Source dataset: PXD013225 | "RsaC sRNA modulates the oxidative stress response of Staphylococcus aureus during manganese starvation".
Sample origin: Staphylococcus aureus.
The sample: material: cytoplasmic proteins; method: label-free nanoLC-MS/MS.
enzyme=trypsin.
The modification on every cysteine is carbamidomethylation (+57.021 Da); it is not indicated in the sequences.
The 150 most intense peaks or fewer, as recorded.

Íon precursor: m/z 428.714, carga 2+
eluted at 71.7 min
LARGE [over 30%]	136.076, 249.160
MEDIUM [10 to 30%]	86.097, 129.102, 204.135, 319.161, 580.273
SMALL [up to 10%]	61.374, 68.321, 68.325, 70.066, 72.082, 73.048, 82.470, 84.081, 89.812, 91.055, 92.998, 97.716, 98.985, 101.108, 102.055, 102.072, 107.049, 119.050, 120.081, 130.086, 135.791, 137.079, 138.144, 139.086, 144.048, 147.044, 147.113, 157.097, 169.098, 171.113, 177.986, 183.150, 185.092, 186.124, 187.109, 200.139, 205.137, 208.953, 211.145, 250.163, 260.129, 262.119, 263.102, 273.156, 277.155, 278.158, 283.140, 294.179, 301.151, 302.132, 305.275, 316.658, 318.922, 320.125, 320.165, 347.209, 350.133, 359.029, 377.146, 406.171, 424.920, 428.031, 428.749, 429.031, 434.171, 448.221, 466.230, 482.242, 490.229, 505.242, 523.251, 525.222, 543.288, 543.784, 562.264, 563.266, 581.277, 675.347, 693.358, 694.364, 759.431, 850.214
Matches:
* YLGGFN(+0.98)GK - very strong
Modifications: deamidation on N6 | Chemical formula: C40H57N9O12 | Calculated mass: 855.4127 Da | Explained intensity: 84% | Neutral mass: 855.413 Da | Order taken from the database: none
Peak assignments: 147.113 y1, 204.135 y2, 319.161 y3, 466.230 y4, 523.251 y5, 580.273 y6, 693.358 y7, 277.155 b2, 129.102 y1-H2O, 130.086 y1-NH3, 186.124 y2-H2O, 187.109 y2-NH3, 301.151 y3-H2O, 302.132 y3-NH3, 448.221 y4-H2O, 249.160 a2, 171.113 LG internal, 262.119 GGF internal, 263.102 FN(+0.98) internal, 320.125 GFN(+0.98) internal, 377.146 GGFN(+0.98) internal, 84.081 imm. K-NH3, 86.097 imm. L/I, 101.108 imm. K, 120.081 imm. F, 136.076 imm. Y, 137.079 imm. Y M+1, 205.137 y2 M+1, 250.163 a2 M+1, 278.158 b2 M+1, 320.165 y3 M+1, 581.277 y6 M+1, 694.364 y7 M+1